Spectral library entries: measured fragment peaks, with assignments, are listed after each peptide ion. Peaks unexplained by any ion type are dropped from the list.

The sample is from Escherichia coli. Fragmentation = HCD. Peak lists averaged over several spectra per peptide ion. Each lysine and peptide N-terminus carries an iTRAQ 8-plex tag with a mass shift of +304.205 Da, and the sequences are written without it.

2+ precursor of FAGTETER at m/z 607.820
• 810.430|11 b5+
• 763.364|58 y7+
• 692.326|27 y6+
• 681.392|7 b4+
• 675.300|6 y6-NH3+
• 663.379|6 b4-H2O+
• 534.257|7 y4+
• 523.319|12 b2+
• 452.280|48 b1+
• 424.286|15 a1+
• 405.212|35 y3+
• 388.185|10 y3-NH3+
• 305.211|19 intact tag
• 304.164|12 y2+
• 287.136|8 y2-NH3+
• 175.120|100 y1+
• 158.094|16 y1-NH3+
• 102.056|14 imm. E
How sure: confident, 99%